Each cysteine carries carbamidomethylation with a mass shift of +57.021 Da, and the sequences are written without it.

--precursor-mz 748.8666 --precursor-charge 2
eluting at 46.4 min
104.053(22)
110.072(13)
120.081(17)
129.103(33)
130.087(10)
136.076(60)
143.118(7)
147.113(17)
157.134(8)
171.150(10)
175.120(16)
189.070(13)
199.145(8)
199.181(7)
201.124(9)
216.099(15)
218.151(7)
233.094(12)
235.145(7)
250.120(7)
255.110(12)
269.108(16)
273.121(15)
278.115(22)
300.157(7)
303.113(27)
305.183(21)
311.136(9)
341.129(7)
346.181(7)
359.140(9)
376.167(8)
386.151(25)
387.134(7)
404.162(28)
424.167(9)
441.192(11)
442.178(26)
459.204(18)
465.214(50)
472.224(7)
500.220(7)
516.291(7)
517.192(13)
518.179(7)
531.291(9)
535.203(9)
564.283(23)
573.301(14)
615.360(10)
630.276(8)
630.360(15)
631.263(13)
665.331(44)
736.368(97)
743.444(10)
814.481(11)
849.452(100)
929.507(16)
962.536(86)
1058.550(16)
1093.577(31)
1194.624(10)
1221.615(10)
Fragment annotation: 147.113 [y1] | 218.151 [y2] | 305.183 [y3] | 465.214 [y4] | 564.283 [y5] | 665.331 [y6] | 736.368 [y7] | 849.452 [y8] | 962.536 [y9] | 1093.577 [y10] | 1194.624 [y11] | 189.070 [b2] | 303.113 [b3] | 404.162 [b4] | 535.203 [b5] | 129.103 [y1-H2O] | 130.087 [y1-NH3] | 201.124 [y2-NH3] | 386.151 [b4-H2O] | 387.134 [b4-NH3] | 517.192 [b5-H2O] | 518.179 [b5-NH3] | 630.276 [b6-H2O] | 631.263 [b6-NH3] | 376.167 [a4] | 216.099 [int NT] | 233.094 [int TM] | 255.110 [int GNT-H2O] | 273.121 [int GNT] | 346.181 [int TML] | 104.053 [M immonium]
Proposed peptide: MGNTMLLATVCSAK
Posterior probability: 99%
Modifications: only the fixed ones; Formula: C61H109N17O20S3; Theoretical neutral mass: 1495.7197 Da; Precursor mass error: -0.7 ppm; Intensity explained: 65%; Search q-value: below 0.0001; Residues the ladder does not order: M1-G2

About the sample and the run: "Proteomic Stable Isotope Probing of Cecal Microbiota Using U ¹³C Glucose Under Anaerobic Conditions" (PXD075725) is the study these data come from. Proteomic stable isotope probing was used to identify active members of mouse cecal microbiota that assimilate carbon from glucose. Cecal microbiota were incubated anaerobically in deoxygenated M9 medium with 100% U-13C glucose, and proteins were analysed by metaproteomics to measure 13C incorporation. Experimental condition: organism: mouse cecal microbiota; treatment: 100% U-13C glucose labelling; medium: deoxygenated M9 medium with 0.3 g/L sodium thioglycolate; setting: anaerobic incubation. The digesting enzyme was trypsin. Recorded with HCD fragmentation (instrument: Orbitrap Fusion Lumos).